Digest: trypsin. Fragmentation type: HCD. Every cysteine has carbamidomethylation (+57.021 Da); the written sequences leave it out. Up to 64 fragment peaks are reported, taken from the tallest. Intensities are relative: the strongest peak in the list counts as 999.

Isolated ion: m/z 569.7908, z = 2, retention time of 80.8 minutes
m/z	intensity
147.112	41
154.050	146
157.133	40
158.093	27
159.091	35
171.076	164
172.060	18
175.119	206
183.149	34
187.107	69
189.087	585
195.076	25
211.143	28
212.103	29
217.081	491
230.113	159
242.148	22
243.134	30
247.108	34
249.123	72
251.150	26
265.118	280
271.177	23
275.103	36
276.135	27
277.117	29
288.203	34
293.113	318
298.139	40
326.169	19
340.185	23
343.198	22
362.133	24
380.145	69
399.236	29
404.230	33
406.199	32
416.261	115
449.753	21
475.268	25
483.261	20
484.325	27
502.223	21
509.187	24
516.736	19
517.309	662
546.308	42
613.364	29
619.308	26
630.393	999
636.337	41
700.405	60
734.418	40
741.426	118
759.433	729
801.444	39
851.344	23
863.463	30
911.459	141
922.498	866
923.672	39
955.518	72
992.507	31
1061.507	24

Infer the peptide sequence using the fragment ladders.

The precursor m/z of 569.7908 at charge 2+ translates to a neutral mass of 1137.567 Da.

The y series is read from the C-terminus and starts from water plus a proton (19.018):
y1 175.119: +156.101 = R
y2 288.203: +113.084 = L/I
y3 416.261: +128.058 = Q
y4 517.309: +101.048 = T
y5 630.393: +113.084 = L/I
y6 759.433: +129.040 = E
y7 922.498: +163.065 = Y
What remains between the final y ion and the whole peptide (MH+)? 216.08 = a gap that may be D + T, or E + S (this step gives no order)

b series, read from the N-terminus, starting from a proton (1.007):
b2 217.081: +216.074 = a gap that may be D + T, or E + S (this step gives no order)
b3 380.145: +163.064 = Y
b4 509.187: +129.042 = E

The steps fix (216.074 Da)YELTQLR, where a mass stands for residues that they leave open. Any L could be I.

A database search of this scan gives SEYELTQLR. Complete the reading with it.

- SE: calculated 216.075, observed 216.074
Calculated mass 1137.567 Da; observed 1137.567 Da.

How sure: very strong, 99%
Fragment annotation: 158.093 (y1-17), 175.119 (y1), 189.087 (a2), 212.103 (internal TQ-18), 217.081 (b2), 230.113 (internal TQ), 242.148 (internal QL), 243.134 (internal EL), 265.118 (internal EY-28), 271.177 (y2-17), 275.103 (internal EY-18), 288.203 (y2), 293.113 (internal EY), 343.198 (internal LTQ), 362.133 (b3-18), 380.145 (b3), 399.236 (y3-17), 406.199 (internal YEL), 416.261 (y3), 509.187 (b4), 517.309 (y4), 613.364 (y5-17), 630.393 (y5), 741.426 (y6-18), 759.433 (y6), 922.498 (y7)